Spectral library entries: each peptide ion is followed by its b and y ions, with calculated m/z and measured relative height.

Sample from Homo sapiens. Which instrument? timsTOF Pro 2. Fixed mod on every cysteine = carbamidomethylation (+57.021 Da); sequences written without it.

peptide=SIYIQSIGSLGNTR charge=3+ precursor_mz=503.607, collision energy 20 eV
276.167 348 y2
280.661 330 y5^2+
352.688 401 y7^2+
390.210 809 y3
452.746 304 y9^2+
560.315 999 y5
654.849 370 y12^2+
692.361 192 b6
704.369 123 y7
949.499 76 b9
1119.604 258 b11

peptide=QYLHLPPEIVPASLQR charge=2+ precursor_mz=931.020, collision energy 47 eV
292.129 825 b2
542.272 999 b4
655.356 539 b5
752.409 658 b6
883.536 72 y8
1091.588 473 b9
1190.657 437 b10
1206.684 676 y11
1319.768 335 y12

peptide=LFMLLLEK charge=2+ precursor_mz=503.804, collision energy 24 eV
261.160 101 b2
389.239 98 y3
392.200 185 b3
502.324 353 y4
505.284 55 b4
615.408 357 y5
618.368 68 b5
731.452 53 b6
746.448 999 y6
860.495 29 b7
893.516 313 y7

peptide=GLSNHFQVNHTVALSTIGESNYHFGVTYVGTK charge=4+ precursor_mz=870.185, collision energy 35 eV
305.182 454 y3
404.250 343 y4
509.247 261 b5
618.299 650 b11^2+
667.834 548 b12^2+
668.361 281 y6
703.352 516 b13^2+
759.894 999 b14^2+
824.451 226 y8
829.894 340 y15^2+
886.436 334 y16^2+
936.960 334 y17^2+
971.520 272 y9
980.476 366 y18^2+
997.485 281 b9
1037.018 229 y19^2+

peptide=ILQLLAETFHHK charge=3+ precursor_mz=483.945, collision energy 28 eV
284.172 516 y2
355.234 953 b3
421.231 875 y3
468.318 685 b4
568.299 999 y4
612.330 810 y10^2+
668.872 65 y11^2+
669.347 496 y5
798.389 483 y6
869.426 555 y7
982.510 353 y8
1095.595 320 y9

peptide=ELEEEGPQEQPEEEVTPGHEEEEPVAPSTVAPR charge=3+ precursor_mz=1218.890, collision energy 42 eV
442.277 426 y4
727.410 488 y7
901.439 999 y17^2+
1041.437 199 b9
1169.496 294 b10
1243.588 464 y23^2+
1307.617 379 y24^2+

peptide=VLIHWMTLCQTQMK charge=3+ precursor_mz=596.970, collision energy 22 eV
398.178 897 y6^2+
577.796 999 b9^2+
635.318 397 y5
641.825 626 b10^2+
663.804 969 y10^2+
692.349 746 b11^2+
780.423 391 b6
788.875 933 y12^2+
795.349 644 y6
881.470 608 b7
908.433 800 y7
1009.481 963 y8

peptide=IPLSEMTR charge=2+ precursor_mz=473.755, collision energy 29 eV
276.167 20 y2
407.207 143 y3
536.250 156 y4
623.282 999 y5
736.366 886 y6
833.419 543 y7

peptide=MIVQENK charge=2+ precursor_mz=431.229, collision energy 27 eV
261.156 562 y2
390.198 633 y3
518.257 417 y4
617.325 999 y5
715.344 763 b6
730.409 256 y6

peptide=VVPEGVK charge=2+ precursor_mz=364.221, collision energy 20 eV
199.144 92 b2
296.197 104 b3
432.245 80 y4
482.261 124 b5
529.298 999 y5
581.329 75 b6
628.366 398 y6

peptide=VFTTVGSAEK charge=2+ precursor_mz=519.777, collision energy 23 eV
247.144 350 b2
276.155 170 y2
348.192 422 b3
434.225 322 y4
449.239 318 b4
491.246 188 y5
548.308 182 b5
590.314 334 y6
691.362 729 y7
692.361 434 b7
792.410 999 y8
892.441 217 b9
939.478 251 y9

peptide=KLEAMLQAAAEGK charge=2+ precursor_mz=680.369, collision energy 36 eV
204.134 769 y2
333.177 279 y3
371.229 588 b3
404.214 570 y4
475.251 999 y5
546.288 469 y6
573.307 385 b5
674.347 477 y7
686.391 557 b6
787.431 323 y8
814.449 539 b7
885.486 106 b8
918.471 336 y9
956.523 296 b9
989.508 115 y10
1027.560 637 b10
1118.551 243 y11
1156.603 212 b11
1213.625 296 b12
1231.635 561 y12

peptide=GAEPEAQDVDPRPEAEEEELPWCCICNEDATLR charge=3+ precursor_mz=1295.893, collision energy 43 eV
575.315 226 y5
683.299 513 b7
704.357 660 y6
798.326 408 b8
847.858 999 y13^2+
897.395 999 b9
904.400 842 y14^2+
978.431 599 y8
1012.422 547 b10
1039.943 556 b19^2+
1096.485 156 b20^2+

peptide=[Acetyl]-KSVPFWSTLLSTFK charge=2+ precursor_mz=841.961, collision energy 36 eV
357.213 50 b3
454.266 89 b4
482.261 765 y4
595.345 966 y5
601.334 46 b5
708.429 98 y6
809.477 55 y7
1088.578 999 b9
1201.662 295 b10
1512.810 39 y13
1536.810 43 b13